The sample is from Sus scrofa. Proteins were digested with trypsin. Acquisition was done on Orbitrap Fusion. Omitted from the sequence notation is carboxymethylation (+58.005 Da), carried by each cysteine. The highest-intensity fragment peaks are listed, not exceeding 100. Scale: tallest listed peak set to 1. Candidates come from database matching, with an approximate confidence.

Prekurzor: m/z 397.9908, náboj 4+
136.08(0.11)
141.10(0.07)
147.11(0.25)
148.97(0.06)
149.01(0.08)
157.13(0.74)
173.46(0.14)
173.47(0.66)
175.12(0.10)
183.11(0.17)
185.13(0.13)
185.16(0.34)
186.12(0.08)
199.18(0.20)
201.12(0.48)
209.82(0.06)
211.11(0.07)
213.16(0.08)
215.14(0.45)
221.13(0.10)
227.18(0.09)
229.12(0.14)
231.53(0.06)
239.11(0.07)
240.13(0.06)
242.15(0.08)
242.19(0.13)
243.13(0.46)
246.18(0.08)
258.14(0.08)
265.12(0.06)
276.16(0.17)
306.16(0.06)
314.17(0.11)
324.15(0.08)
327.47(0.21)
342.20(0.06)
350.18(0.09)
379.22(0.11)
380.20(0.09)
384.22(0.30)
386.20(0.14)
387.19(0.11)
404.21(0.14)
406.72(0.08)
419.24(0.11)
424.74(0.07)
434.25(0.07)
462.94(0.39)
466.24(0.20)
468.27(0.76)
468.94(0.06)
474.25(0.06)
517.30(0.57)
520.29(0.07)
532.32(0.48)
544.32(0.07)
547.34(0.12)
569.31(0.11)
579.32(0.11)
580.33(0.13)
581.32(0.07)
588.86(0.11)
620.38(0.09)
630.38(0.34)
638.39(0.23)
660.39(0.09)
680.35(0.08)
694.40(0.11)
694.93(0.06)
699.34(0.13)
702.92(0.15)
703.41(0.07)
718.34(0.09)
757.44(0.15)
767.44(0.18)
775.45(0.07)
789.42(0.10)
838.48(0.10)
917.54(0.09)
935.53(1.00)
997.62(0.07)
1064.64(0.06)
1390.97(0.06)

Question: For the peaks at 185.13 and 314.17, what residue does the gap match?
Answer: Gap of 129.04 observed, consistent with residue mass 129.04 for glutamate (E).

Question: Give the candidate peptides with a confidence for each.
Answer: ALEVIKPAHILQEK [secure, 99%]

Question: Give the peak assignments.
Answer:
* 147.11 = y1
* 157.13 = a2
* 185.13 = b2
* 185.16 = VI-CO internal
* 199.18 = IL-CO internal
* 201.12 = EV-CO internal
* 211.11 = EV-H2O internal
* 213.16 = VI internal
* 215.14 = LE-CO internal
* 227.18 = IL internal
* 229.12 = EV internal
* 242.15 = LQ internal
* 242.19 = IK internal
* 243.13 = LE internal
* 258.14 = y2-H2O
* 276.16 = y2
* 306.16 = PAH internal
* 314.17 = b3
* 342.20 = LEV internal
* 384.22 = y6(2+)
* 386.20 = y3-H2O
* 387.19 = y3-NH3
* 404.21 = y3
* 419.24 = PAHI internal
* 434.25 = KPAH internal
* 468.27 = y8(2+)
* 517.30 = y4
* 532.32 = y9(2+)
* 588.86 = y10(2+)
* 630.38 = y5
* 638.39 = y11(2+)
* 694.40 = y12-NH3(2+)
* 702.92 = y12(2+)
* 767.44 = y6
* 838.48 = y7
* 935.53 = y8

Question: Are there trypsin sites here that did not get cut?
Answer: No, none.